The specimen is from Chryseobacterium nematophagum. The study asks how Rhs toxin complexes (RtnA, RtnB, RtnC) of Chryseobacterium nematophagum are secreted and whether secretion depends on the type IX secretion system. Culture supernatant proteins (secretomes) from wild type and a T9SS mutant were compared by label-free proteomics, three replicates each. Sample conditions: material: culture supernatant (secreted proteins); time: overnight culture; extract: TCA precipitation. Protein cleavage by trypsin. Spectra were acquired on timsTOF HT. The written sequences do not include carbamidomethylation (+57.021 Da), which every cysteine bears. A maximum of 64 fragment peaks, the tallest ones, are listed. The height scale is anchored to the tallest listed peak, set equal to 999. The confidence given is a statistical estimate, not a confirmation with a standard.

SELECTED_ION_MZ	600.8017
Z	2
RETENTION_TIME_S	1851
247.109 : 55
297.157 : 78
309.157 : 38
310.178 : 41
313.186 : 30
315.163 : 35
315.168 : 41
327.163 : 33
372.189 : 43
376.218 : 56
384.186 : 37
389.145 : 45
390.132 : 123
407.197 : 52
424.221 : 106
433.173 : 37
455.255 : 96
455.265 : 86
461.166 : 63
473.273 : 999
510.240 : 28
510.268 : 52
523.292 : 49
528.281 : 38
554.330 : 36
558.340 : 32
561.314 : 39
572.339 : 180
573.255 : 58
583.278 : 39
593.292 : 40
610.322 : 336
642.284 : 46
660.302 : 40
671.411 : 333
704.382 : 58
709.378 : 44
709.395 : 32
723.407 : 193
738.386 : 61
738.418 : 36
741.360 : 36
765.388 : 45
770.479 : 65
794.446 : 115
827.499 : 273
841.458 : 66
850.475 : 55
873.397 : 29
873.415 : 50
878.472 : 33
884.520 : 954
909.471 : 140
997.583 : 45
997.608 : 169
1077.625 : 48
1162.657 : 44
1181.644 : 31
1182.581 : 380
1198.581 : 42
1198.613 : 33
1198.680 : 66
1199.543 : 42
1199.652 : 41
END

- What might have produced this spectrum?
  QYDALSVNYK (prob. 99%)

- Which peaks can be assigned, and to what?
  310.178 → y2
424.221 → y3
523.292 → y4
610.322 → y5
723.407 → y6
794.446 → y7
909.471 → y8
407.197 → y3-NH3
593.292 → y5-NH3
389.145 → b3-H2O
390.132 → b3-NH3
461.166 → b4-NH3
660.302 → b6-H2O
873.415 → b8-H2O
Another precursor seems to contribute: NSIGGVVVPTQK, 2+, precursor 599.85. Ions: b3 315.168, b4 372.189, y3 376.218, y4 473.273, b6 528.281, y5 572.339, y6 671.411, y7 770.479, y8 827.499, y9 884.520, y10 997.608